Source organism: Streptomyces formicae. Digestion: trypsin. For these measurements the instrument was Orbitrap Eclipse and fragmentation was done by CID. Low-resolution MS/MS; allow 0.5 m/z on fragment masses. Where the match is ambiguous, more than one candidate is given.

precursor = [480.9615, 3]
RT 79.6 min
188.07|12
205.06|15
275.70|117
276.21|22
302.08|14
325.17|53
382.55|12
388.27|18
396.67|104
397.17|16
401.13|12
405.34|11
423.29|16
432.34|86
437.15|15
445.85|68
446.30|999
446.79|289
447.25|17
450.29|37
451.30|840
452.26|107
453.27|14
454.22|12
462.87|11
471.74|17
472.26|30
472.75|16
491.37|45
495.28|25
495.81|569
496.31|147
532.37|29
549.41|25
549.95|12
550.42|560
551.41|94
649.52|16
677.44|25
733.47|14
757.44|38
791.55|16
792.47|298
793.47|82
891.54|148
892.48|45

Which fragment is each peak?
451.30 is y1; 550.42 is y2; 275.70 is y2^2+; 491.37 is b2; 677.44 is b3; 792.47 is b4; 396.67 is b4^2+; 891.54 is b5; 446.30 is b5^2+; 495.81 is b6^2+; 532.37 is y2-H2O; 452.26 is y1 13C; 551.41 is y2 13C; 793.47 is b4 13C; 892.48 is b5 13C

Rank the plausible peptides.
(tmtpro)-SVWDVVK(tmtpro)
Confidence in the match: firm, 99%